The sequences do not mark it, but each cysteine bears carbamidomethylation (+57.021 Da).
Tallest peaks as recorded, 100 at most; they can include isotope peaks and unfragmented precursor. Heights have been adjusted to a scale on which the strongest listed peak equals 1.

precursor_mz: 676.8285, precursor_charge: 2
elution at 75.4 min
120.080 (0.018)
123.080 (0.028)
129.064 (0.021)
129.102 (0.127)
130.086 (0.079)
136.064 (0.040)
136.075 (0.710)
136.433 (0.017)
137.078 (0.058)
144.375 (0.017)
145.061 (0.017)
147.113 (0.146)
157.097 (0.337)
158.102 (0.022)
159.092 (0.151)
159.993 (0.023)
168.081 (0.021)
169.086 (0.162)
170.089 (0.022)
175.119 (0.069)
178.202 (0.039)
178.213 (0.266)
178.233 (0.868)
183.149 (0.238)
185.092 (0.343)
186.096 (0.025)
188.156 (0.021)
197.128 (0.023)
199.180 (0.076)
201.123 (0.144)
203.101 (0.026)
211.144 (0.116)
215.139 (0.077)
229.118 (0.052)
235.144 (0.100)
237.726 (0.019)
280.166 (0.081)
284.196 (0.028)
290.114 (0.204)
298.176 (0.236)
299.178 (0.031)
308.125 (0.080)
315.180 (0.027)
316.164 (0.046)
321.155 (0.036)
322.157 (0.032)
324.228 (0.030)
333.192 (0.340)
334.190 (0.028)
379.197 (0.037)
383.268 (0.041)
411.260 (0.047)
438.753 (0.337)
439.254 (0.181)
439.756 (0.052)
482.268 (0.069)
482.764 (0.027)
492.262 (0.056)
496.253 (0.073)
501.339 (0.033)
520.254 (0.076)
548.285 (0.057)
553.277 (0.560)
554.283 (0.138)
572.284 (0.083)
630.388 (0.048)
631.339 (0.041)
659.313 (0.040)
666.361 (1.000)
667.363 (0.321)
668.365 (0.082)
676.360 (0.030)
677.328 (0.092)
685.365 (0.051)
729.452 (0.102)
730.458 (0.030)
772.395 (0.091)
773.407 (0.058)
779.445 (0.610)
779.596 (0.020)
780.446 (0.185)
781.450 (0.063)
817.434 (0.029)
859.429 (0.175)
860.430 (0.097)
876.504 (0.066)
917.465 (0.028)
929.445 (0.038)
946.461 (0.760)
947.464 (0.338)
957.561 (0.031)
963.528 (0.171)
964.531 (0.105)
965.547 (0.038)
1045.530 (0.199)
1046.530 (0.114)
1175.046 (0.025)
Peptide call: GSYVSSSLSFYR, 99%
Calculated monoisotopic mass: 1351.6408 Da
Matched intensity: 25%
Backbone bonds with an ion: 8 of 11
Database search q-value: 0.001
Neutral mass: 1351.642 Da
Order not shown by the fragments: G1-S2, S9-Y11
Fragment ions:
120.080: F immonium
136.075: Y immonium
137.078: Y immonium iso1
145.061: b(2)
175.119: y(1)
290.114: b(3)-H2O
308.125: b(3)
321.155: y(2)-NH3
572.284: y(4)
685.365: y(5)
772.395: y(6)
859.429: y(7)
860.430: y(7) iso1
929.445: y(8)-NH3
946.461: y(8)
947.464: y(8) iso1
1045.530: y(9)
1046.530: y(9) iso1

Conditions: The analysed material came from Arabidopsis thaliana. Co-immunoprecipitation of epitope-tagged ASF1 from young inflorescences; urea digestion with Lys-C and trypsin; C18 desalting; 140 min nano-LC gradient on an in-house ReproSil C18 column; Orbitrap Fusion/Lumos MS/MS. Conditions of this sample: strain: Col-0; method: IP-MS, 140 min gradient, Orbitrap. The enzyme used for digestion was trypsin. Fragmented by HCD.